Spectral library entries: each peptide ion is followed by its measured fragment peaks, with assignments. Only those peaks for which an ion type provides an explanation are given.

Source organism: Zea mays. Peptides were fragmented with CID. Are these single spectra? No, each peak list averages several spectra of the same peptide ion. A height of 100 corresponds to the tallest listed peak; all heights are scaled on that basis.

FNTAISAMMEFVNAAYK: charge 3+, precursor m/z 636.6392
262.116	25	b2
363.160	50	b3
416.188	21	b4-H2O
434.197	22	b4
452.234	23	y4
536.752	28	y9²⁺
566.279	50	y5
665.351	100	y6
687.336	40	b7-H2O
688.324	49	b7-NH3
705.344	22	b7
812.420	83	y7
813.411	63	y7 isotope
818.368	29	b8-H2O
923.436	26	y8-H2O
941.473	55	y8
1072.505	81	y9
Match confidence: firm

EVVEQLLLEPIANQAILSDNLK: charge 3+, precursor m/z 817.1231
559.262	18	y5-NH3
576.291	53	y5
585.280	39	b5
593.814	16	y11²⁺
689.370	88	y6
698.371	27	b6
698.880	65	y13²⁺
802.453	100	y7
811.447	49	b7
819.954	19	y15²⁺
820.444	22	y15²⁺ isotope
873.486	99	y8
924.528	50	b8
1001.566	18	y9
1053.567	43	b9
1054.579	44	b9 isotope
1115.571	23	y10
Match confidence: firm

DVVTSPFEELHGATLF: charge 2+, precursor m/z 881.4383
187.105	14	a2
215.098	15	b2
279.160	5	y2
314.166	30	b3
380.211	8	y3
387.218	6	a4
397.200	28	b4-H2O
398.198	7	b4-H2O isotope
415.211	44	b4
474.253	6	a5
484.233	100	b5-H2O
502.242	26	b5
599.286	6	b6
630.807	46	y11²⁺
645.326	23	y6
674.326	12	y12²⁺
674.820	16	y12²⁺ isotope
724.843	24	y13²⁺
733.341	7	b14-H2O²⁺
742.337	9	b14²⁺
742.849	5	b14²⁺ isotope
746.368	7	b7
753.343	10	int(PFEELH)
758.413	9	y7
774.379	39	y14²⁺
789.879	7	b15-H2O²⁺
790.378	10	b15-H2O²⁺ isotope
872.416	17	precursor-H2O²⁺
887.445	11	y8
1016.488	17	y9
1163.554	10	y10
1260.606	81	y11
1347.637	23	y12
1348.641	24	y12 isotope
1448.696	20	y13
Match confidence: firm

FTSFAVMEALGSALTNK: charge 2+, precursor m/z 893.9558
318.139	16	b3-H2O
362.199	20	y3
407.187	14	int(TSFA)
465.207	10	b4-H2O
475.279	11	y4
526.258	20	a5
536.242	21	b5-H2O
546.317	11	y5
554.253	36	b5
625.326	14	a6
633.348	27	y6
635.311	28	b6-H2O
653.321	51	b6
690.368	100	y7
766.346	16	b7-H2O
784.359	17	b7
803.451	57	y8
874.487	66	y9
884.933	13	precursor-H2O²⁺
913.401	16	b8
984.434	20	b9
1003.528	54	y10
1097.521	13	b10
1134.567	78	y11
1233.631	28	y12
1304.672	13	y13
1305.675	15	y13 isotope
Match confidence: firm